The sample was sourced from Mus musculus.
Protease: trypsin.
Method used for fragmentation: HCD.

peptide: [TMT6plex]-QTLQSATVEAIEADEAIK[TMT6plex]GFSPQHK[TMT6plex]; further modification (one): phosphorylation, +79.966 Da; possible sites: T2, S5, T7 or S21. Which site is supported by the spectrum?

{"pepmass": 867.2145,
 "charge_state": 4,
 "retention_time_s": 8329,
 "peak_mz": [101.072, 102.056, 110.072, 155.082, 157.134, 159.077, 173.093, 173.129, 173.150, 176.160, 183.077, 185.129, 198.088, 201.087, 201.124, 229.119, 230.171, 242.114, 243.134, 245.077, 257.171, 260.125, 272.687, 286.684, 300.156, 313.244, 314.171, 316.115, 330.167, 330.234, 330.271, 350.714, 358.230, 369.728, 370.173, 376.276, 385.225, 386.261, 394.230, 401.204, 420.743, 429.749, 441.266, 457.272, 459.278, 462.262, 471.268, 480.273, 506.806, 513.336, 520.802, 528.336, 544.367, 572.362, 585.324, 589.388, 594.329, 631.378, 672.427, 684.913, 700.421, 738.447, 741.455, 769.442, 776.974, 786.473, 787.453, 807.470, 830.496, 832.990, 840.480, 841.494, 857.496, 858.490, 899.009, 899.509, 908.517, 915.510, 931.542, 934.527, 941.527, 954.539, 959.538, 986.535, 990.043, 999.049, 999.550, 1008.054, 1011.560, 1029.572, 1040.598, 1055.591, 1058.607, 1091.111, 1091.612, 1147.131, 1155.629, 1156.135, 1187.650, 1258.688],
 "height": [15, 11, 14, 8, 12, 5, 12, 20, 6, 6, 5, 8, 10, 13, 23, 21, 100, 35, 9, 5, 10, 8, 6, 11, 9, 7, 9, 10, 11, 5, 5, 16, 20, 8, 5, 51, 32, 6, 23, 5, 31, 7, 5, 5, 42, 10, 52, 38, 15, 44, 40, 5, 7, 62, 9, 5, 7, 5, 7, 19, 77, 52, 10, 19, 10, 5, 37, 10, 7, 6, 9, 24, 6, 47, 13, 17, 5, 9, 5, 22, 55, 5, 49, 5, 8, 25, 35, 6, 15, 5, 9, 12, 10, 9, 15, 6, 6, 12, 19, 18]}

Position of the modification: S21. Written out: [TMT6plex]-QTLQSATVEAIEADEAIK[TMT6plex]GFS[Phospho]PQHK[TMT6plex]. Supporting ion data: b7 at 959.538, b9 at 1187.650 and b10 at 1258.688. Fit: S21, not T7. Modification at S21 explains b5 at 787.453, b6 at 858.490 and b7 at 959.538; modification at S5 does not. It is S21, and not T2, that fits b3 at 572.362, b4 at 700.421 and b7 at 959.538.

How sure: 99%
What each peak is:
- y1 +K[TMT6plex], 376.276
- y2 +H, 513.336
- y2 2+, 257.171
- y4 +PQ, 738.447
- y4 2+, 369.728
- b1 +[TMT6plex]-Q, 358.230
- b2 +T, 459.278
- b3 +L, 572.362
- b4 +Q, 700.421
- b5 +S, 787.453
- b6 +A, 858.490
- b7 +T, 959.538
- b8 +V, 1058.607
- b9 +E, 1187.650
- b10 +A, 1258.688
- y5-H3PO4, 807.470
- y6-H3PO4, 954.539
- y7-H3PO4, 1011.560
- y8-H3PO4 2+, 684.913
- y9-H3PO4 2+, 741.455
- y10-H3PO4 2+, 776.974
- y11-H3PO4 2+, 841.494
- y12-H3PO4 2+, 899.009
- y13-H3PO4 2+, 934.527
- y14-H3PO4 2+, 999.049
- y15-H3PO4 2+, 1055.591
- y16-H3PO4 2+, 1091.111
- y17-H3PO4 2+, 1155.629
- b2-H2O, 441.266
- b5-H2O, 769.442
- b6-H2O, 840.480
- b7-H2O, 941.527
- b8-H2O, 1040.598
- a1, 330.234
- a3, 544.367
- a4, 672.427
- a6, 830.496
- a7, 931.542
- internal-AT-H2O, 155.082
- internal-AI-CO, 157.134
- internal-SA, 159.077
- internal-AT, 173.093
- internal-TV-CO, 173.129
- internal-EA-H2O, 183.077
- internal-AI, 185.129
- internal-EA, 201.087
- internal-TV, 201.124
- internal-VE, 229.119
- internal-SAT-H2O, 242.114
- internal-IE, 243.134
- internal-DE, 245.077
- internal-SAT, 260.125
- internal-VEA, 300.156
- internal-EAI, 314.171
- internal-EAD, 316.115
- internal-TVE, 330.167
- internal-ATVE, 401.204
- immonium Q, 101.072
- immonium E, 102.056
- immonium H, 110.072
- intact tag, 230.171
- y12-H3PO4 2+ iso1, 899.509
- y14-H3PO4 2+ iso1, 999.550
- y16-H3PO4 2+ iso1, 1091.612
- y17-H3PO4 2+ iso1, 1156.135